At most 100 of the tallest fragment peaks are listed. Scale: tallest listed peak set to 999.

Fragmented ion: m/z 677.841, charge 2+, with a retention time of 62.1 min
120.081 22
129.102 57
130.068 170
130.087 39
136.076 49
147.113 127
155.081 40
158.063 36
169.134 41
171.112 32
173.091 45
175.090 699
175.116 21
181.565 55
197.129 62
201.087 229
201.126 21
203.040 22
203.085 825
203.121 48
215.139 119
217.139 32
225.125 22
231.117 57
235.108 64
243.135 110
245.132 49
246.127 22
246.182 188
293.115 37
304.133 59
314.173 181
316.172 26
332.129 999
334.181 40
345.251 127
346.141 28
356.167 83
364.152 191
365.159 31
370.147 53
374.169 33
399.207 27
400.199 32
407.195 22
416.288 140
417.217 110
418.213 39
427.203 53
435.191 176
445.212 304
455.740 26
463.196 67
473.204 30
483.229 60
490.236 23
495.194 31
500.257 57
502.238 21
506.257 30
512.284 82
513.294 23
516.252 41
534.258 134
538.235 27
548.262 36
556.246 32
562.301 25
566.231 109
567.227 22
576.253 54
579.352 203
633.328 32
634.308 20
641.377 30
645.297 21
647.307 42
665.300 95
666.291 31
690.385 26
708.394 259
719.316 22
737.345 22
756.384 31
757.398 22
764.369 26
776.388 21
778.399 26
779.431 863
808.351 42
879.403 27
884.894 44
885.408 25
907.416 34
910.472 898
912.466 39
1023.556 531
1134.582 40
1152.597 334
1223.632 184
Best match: unidentified

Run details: Origin (species): Homo sapiens. enzyme=trypsin. The mass spectrometer used was Orbitrap Eclipse, with HCD as the fragmentation method.